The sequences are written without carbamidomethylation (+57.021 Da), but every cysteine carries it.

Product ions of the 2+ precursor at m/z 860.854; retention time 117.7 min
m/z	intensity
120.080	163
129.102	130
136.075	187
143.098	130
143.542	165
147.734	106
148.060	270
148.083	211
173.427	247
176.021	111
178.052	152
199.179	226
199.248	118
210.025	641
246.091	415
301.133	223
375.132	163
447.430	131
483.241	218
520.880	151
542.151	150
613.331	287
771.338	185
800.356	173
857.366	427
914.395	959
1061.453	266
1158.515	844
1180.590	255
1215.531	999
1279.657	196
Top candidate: MGGMEGPFGGGMENMGR[+6.0201] (secure, 99%)
Calculated monoisotopic mass: 1719.6933 Da; Intensity explained: 52%; Bond coverage: 8 of 16; Organism: Homo sapiens; Residues whose order the peaks leave open: M1-G3, M4-E5, G11-E13, N14-R17
Fragment assignments: {"483.24": "y4+", "800.36": "y7+", "857.37": "y8+", "914.40": "y9+", "1061.45": "y10+", "1158.52": "y11+", "1215.53": "y12+", "246.09": "b3+", "375.13": "internal MEN", "120.08": "imm. F"}

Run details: The biological material was derived from Homo sapiens. Triplex SILAC HEK293T, PP7-tagged RNA baits captured with PCP-3xFLAG on M2 FLAG beads; on-bead DTT reduction and trypsin digestion; 50 cm PepMap C18 nano-LC, 180 min gradient; Orbitrap Fusion. The sample: strain: HEK293T; material: cells; extract: FLAG pull-down of PP7-tagged RNA. Peptides were produced with trypsin as the protease. Instrument = Orbitrap Fusion; fragmentation = HCD.